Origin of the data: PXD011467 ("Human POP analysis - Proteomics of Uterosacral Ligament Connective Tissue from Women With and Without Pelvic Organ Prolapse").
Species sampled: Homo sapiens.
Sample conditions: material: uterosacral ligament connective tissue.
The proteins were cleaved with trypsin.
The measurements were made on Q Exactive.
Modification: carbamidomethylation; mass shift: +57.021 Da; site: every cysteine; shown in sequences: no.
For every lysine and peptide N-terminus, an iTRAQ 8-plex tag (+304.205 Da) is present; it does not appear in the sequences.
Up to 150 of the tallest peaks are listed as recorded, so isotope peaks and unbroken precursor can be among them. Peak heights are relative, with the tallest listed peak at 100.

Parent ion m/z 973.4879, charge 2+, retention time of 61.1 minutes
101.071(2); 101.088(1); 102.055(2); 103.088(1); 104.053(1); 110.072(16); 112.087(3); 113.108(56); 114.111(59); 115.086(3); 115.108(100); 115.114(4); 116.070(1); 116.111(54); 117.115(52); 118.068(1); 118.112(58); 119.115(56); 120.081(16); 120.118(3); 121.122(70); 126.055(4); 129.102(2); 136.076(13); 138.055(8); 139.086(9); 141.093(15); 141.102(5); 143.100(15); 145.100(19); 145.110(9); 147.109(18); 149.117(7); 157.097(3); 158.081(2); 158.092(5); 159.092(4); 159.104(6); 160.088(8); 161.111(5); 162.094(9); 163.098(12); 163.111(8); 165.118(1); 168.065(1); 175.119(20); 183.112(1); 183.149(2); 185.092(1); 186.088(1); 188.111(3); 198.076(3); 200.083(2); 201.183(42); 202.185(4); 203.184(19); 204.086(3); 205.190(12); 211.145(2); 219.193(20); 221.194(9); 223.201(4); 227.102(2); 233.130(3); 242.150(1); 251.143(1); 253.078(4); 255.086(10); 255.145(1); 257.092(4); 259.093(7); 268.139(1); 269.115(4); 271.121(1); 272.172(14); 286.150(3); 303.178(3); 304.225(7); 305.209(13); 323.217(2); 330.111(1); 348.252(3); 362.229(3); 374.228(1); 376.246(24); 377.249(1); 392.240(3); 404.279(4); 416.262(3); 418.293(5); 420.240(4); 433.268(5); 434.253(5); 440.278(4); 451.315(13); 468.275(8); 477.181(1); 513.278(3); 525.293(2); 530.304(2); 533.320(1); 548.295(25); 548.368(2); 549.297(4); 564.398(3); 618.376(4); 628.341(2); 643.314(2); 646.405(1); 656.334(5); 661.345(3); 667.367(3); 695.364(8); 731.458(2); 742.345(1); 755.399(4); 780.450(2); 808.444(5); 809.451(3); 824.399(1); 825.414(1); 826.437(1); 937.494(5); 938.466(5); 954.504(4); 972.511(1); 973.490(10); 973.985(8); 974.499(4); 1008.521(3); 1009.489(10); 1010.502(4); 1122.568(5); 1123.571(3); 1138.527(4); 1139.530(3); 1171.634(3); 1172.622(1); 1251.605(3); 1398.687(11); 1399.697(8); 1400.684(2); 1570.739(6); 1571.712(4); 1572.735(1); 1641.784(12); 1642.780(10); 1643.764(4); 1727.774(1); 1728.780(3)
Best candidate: AGDFLEANYMNLQR
Confidence: 99%
Molecular formula: C78[13C]7H132N23[15N]O26S | Precursor mass error: -3.0 ppm | Matched intensity: 57% | Bonds covered: 13 of 13 | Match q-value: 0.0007 | Protein match: Complement C3 (C3, P01024) | Position in protein: 1172-1185 | Observed mass: 1944.961 Da | Residues whose order the peaks leave open: none
Marked peaks: 115.108 reporter, 121.122 reporter, 114.111 reporter, 118.112 reporter, 113.108 reporter, 119.115 reporter, 116.111 reporter, 117.115 reporter, 548.295 b3, 376.246 b1, 175.119 y1, 136.076 Imm-Y, 1398.687 y11, 973.490 prec^2, 1009.489 y8, 695.364 b4, 1399.697 y11 M+1, 973.985 prec^2 M+1, 1570.739 y13, 433.268 b2, 808.444 b5, 938.466 y7, 158.092 y1-NH3, 937.494 b6, 1122.568 b8, 1138.527 y9, 549.297 b3 M+1, 115.114 reporter, 667.367 a4, 1251.605 y10, 661.345 y5, 513.278 y4-NH3, 286.150 y2-NH3, 303.178 y2, 416.262 y3, 120.118 reporter, 1139.530 y9 M+1, 348.252 a1, 1008.521 b7, 1123.571 b8 M+1, 809.451 b5 M+1, 112.087 Imm-R-NH3, 102.055 Imm-E, 530.304 y4, 780.450 a5, 101.071 Imm-Q, 377.249 b1 M+1, 824.399 y6, 104.053 Imm-M